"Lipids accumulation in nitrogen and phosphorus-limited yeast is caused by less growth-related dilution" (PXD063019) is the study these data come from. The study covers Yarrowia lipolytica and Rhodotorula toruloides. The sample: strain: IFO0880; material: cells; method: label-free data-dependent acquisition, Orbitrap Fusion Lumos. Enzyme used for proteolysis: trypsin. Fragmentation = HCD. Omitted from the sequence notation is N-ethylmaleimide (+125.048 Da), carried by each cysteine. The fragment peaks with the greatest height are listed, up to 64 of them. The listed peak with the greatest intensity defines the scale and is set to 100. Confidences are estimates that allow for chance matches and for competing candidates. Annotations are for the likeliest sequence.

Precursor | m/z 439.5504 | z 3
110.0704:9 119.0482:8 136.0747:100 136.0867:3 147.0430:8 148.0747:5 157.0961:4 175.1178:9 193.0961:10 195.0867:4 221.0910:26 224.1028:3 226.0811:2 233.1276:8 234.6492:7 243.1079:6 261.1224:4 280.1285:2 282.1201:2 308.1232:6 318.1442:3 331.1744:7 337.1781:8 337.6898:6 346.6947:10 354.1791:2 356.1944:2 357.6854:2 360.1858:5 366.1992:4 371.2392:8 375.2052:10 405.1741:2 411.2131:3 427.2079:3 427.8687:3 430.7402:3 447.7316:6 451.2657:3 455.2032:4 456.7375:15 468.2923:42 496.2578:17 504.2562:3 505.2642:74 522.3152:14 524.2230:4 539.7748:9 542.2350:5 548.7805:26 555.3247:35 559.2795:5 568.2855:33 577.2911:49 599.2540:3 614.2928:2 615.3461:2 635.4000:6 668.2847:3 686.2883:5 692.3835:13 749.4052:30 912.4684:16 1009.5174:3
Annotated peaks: 175.1178 [y1+], 371.2392 [y3+], 468.2923 [y4+], 234.6492 [y4++], 555.3247 [y5+], 692.3835 [y6+], 346.6947 [y6++], 749.4052 [y7+], 375.2052 [y7++], 912.4684 [y8+], 456.7375 [y8++], 1009.5174 [y9+], 505.2642 [y9++], 337.1781 [y9+++], 548.7805 [y10++], 577.2911 [y11++], 221.0910 [b2+], 308.1232 [b3+], 405.1741 [b4+], 451.2657 [y4-NH3+], 337.6898 [y6-H2O++], 366.1992 [y7-H2O++], 447.7316 [y8-H2O++], 496.2578 [y9-H2O++], 539.7748 [y10-H2O++], 568.2855 [y11-H2O++], 193.0961 [a2+], 280.1285 [a3+], 195.0867 [internal GH], 233.1276 [internal PY-CO], 261.1224 [internal PY], 282.1201 [internal GHS], 318.1442 [internal PYG], 455.2032 [internal PYGH], 542.2350 [internal PYGHS], 110.0704 [Imm-H], 136.0747 [Imm-Y]
Proposed peptide: YGSPYGHSPPVR
Confidence in the match: firm, 99%
Other candidates: none found
Chemical formula: C60H85N17O17 | Calculated mass: 1315.6309 Da | Explained intensity: 84% | Bonds covered: 10 of 11